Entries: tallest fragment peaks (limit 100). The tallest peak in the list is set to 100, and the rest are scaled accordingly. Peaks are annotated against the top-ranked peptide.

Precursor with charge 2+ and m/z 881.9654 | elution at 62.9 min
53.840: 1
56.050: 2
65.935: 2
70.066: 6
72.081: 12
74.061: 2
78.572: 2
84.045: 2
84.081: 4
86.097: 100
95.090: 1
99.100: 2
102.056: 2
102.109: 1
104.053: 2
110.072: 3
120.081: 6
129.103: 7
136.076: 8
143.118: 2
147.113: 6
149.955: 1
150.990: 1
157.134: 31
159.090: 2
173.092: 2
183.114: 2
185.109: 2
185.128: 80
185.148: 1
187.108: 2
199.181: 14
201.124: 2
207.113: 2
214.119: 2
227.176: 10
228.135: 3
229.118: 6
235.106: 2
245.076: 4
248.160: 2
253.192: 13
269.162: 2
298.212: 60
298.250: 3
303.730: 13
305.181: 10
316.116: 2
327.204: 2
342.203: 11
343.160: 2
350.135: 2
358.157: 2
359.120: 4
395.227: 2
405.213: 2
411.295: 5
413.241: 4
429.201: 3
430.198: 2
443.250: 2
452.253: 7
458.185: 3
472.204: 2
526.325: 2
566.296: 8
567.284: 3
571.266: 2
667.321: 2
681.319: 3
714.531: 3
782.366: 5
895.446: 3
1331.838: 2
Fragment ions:
ion	m/z
immonium V	72.081
immonium T	74.061
immonium E-H2O	84.045
immonium K-NH3	84.081
immonium L/I	86.097
immonium E	102.056
immonium F	120.081
y1-H2O	129.103
y1	147.113
a2	157.134
b2	185.128
LL-CO internal	199.181
LD-CO internal	201.124
NV internal	214.119
LL internal	227.176
LD internal	229.118
DE internal	245.076
y2	248.160
b3	298.212
y3	305.181
NVL internal	327.204
LLD internal	342.203
ENV internal	343.160
DEN internal	359.120
b4	411.295
y4	452.253
DENV internal	458.185
LDEN internal	472.204
b5	526.325
y5	566.296
y6	681.319
y7	782.366
y8	895.446
Best match: ALLLDENVLTDNFGTK
Probability: 0.99
Chemical formula: C78H127N19O27
Theoretical neutral mass: 1761.9149 Da
Explained intensity: 78%
Residues the ladder does not order: A1-L2, E6-V8

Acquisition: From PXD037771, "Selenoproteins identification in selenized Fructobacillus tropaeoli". The specimen is from Fructobacillus tropaeoli. The sample: strain: CRL 2034; material: cell-free extract; medium: MRSf; time: 24 h growth; extract: size-exclusion chromatography selenium peak fraction, trypsin digest. The digest was prepared with trypsin. Instrument: Q Exactive HF, HCD.